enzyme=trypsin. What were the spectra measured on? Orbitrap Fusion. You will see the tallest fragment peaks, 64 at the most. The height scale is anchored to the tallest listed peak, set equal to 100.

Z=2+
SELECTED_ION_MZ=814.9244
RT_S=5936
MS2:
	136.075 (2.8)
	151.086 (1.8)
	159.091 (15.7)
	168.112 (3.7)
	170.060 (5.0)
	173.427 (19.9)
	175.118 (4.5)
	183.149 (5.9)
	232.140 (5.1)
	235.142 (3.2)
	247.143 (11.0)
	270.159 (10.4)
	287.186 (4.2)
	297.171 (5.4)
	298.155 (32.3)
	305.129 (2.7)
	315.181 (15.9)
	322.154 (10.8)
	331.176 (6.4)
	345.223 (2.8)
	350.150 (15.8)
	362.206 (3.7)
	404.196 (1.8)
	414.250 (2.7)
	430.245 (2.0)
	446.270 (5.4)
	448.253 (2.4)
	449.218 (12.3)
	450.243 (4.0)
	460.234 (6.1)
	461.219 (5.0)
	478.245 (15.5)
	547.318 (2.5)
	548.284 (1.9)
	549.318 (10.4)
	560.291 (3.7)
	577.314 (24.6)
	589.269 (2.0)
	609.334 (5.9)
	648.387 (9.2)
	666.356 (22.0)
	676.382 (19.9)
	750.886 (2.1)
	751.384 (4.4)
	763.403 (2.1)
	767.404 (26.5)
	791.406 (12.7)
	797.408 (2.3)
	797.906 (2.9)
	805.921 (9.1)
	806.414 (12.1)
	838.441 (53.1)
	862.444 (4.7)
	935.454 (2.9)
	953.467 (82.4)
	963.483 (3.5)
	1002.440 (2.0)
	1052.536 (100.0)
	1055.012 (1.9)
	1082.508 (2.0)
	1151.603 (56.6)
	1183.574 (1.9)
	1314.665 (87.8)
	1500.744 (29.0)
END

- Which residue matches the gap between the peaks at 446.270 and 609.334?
  The step is 163.064; tyrosine (Y) has residue mass 163.063 and matches it.

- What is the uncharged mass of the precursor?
  From (m/z − 1.00728) × 2 we get 1627.834 Da.

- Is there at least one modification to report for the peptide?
  No modification to report.

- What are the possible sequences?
  1. KWYVVDATGYTLGR (high)

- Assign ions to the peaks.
  imm Y: 136.075
imm W: 159.091
y1: 175.118
y2: 232.140
a2: 287.186
b2-H2O: 297.171
b2-NH3: 298.155
b2: 315.181
int(WY-CO): 322.154
y3: 345.223
int(WY): 350.150
int(YVV): 362.206
y4: 446.270
int(WYV): 449.218
b3-H2O: 460.234
b3-NH3: 461.219
b3: 478.245
int(WYVV): 548.284
a4: 549.318
b4-NH3: 560.291
b4: 577.314
y5: 609.334
a5: 648.387
y6: 666.356
b5: 676.382
y7: 767.404
b6: 791.406
precursor-H2O++: 805.921
precursor-NH3++: 806.414
y8: 838.441
b7: 862.444
y9-H2O: 935.454
y9: 953.467
b8: 963.483
y10: 1052.536
y11: 1151.603
b10: 1183.574
y12: 1314.665
y13: 1500.744

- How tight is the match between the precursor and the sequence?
  The m/z calculates to 814.9252, so the error is -1.0 ppm.

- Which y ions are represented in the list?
  y1, y2, y3, y4, y5, y6, y7, y8, y9, y10, y11, y12 and y13.

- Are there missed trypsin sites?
  1, namely after K1.

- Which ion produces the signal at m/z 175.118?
  Assignment for m/z 175.118: y1, i.e. the last residue (R), charge 1+.